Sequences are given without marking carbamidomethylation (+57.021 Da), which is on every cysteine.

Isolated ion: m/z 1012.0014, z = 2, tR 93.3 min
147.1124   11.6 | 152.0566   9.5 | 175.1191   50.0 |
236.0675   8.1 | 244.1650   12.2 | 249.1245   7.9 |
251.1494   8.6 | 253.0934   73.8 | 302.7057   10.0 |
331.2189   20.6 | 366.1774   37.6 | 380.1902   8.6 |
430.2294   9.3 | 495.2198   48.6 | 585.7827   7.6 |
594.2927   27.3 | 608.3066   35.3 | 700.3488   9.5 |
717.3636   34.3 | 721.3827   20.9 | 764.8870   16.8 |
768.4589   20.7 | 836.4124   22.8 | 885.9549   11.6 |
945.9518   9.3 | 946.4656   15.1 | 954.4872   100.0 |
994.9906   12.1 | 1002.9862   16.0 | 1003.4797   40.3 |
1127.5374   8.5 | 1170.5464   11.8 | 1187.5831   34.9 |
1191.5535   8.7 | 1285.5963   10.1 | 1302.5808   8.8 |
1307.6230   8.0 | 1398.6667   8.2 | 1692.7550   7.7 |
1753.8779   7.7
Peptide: DHLELIDQLNDEQERR
Reliability: secure, 99%
PTMs: none; Elemental formula: C83H135N27O32; Monoisotopic mass: 2021.9766 Da; Bonds covered: 10 of 15; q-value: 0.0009; Residues whose order the peaks leave open: Q8-D11, E12-E14
Ions assigned:
147.1124   11.6 (unassigned) | 152.0566   9.5 (unassigned) | 175.1191   50.0 (y1+) |
236.0675   8.1 (unassigned) | 244.1650   12.2 (unassigned) | 249.1245   7.9 (unassigned) |
251.1494   8.6 (internal HL) | 253.0934   73.8 (b2+) | 302.7057   10.0 (unassigned) |
331.2189   20.6 (y2+) | 366.1774   37.6 (b3+) | 380.1902   8.6 (internal HLE) |
430.2294   9.3 (unassigned) | 495.2198   48.6 (b4+) | 585.7827   7.6 (y9-NH3++) |
594.2927   27.3 (y9++) | 608.3066   35.3 (b5+) | 700.3488   9.5 (y5-NH3+) |
717.3636   34.3 (y5+) | 721.3827   20.9 (b6+) | 764.8870   16.8 (y12++) |
768.4589   20.7 (unassigned) | 836.4124   22.8 (b7+) | 885.9549   11.6 (y14++) |
945.9518   9.3 (y15-NH3++) | 946.4656   15.1 (b8-H2O+) | 954.4872   100.0 (y15++) |
994.9906   12.1 (unassigned) | 1002.9862   16.0 (p-H2O++) | 1003.4797   40.3 (p-NH3++) |
1127.5374   8.5 (unassigned) | 1170.5464   11.8 (y9-NH3+) | 1187.5831   34.9 (y9+) |
1191.5535   8.7 (unassigned) | 1285.5963   10.1 (y10-NH3+) | 1302.5808   8.8 (y10+) |
1307.6230   8.0 (unassigned) | 1398.6667   8.2 (y11-NH3+) | 1692.7550   7.7 (b14+) |
1753.8779   7.7 (y14-NH3+)

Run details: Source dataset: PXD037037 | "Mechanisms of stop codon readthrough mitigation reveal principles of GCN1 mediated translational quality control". Species listed for the study: Caenorhabditis elegans and Homo sapiens. The protease used was trypsin. Acquired on Q Exactive HF with HCD.